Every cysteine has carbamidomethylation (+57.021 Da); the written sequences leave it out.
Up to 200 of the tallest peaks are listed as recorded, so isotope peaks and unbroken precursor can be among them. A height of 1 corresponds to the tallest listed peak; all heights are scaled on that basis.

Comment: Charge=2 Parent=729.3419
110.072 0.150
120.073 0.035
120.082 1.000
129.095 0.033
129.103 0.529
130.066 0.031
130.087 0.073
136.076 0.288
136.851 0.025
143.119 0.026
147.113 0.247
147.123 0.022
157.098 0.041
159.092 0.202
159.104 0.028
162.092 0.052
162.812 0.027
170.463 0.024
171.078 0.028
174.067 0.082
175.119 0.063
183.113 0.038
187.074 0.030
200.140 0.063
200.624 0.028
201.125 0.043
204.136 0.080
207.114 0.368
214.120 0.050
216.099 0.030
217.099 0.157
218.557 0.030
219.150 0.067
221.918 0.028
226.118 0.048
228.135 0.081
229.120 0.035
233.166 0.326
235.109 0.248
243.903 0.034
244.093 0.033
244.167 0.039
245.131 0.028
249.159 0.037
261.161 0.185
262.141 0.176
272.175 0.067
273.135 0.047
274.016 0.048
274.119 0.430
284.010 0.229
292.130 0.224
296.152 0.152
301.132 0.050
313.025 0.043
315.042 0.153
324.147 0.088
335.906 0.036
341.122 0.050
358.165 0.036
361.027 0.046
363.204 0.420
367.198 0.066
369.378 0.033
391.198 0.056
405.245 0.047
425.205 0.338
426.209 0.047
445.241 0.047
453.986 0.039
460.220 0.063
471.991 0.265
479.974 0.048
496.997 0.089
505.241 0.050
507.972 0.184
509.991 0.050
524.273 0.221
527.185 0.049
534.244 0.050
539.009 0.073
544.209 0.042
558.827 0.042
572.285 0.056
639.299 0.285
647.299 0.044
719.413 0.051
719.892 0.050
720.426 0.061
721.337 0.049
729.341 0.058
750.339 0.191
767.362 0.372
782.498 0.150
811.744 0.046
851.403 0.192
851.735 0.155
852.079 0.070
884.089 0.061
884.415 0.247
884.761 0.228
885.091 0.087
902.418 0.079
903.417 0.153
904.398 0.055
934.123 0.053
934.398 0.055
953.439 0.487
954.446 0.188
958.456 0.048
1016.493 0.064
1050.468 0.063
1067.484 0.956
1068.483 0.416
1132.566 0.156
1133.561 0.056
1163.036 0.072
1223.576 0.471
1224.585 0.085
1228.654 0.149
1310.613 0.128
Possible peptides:
1) FSGVNWQDVYDK, probability 99%
Modifications: none; Molecular formula: C67H92N16O21; Precursor mass error: +4.8 ppm; Intensity explained: 59%; Backbone bonds with an ion: 11 of 11; Protein's organism: Homo sapiens; Observed mass: 1456.669 Da; Order not fixed by the main ion series: none
Peak labels: 147.11: y1+, 262.14: y2+, 425.21: y3+, 524.27: y4+, 639.30: y5+, 767.36: y6+, 953.44: y7+, 1067.48: y8+, 534.24: y8++, 1223.58: y10+, 1310.61: y11+, 235.11: b2+, 292.13: b3+, 391.20: b4+, 505.24: b5+, 934.40: b8+, 129.10: y1-H2O+, 130.09: y1-NH3+, 750.34: y6-NH3+, 1050.47: y8-NH3+, 647.30: y11-NH3++, 217.10: b2-H2O+, 274.12: b3-H2O+, 207.11: a2+, 363.20: a4+, 729.34: prec++, 157.10: int. GV, 214.12: int. VN, 216.10: int. QD-CO, 244.09: int. QD, 273.14: int. NW-CO, 301.13: int. NW, 120.08: F immonium, 136.08: Y immonium, 159.09: W immonium, 426.21: y3+ isotope, 954.45: y7+ isotope, 1068.48: y8+ isotope, 1224.59: y10+ isotope

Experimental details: The sample was taken from Homo sapiens. Ions fragmented via HCD.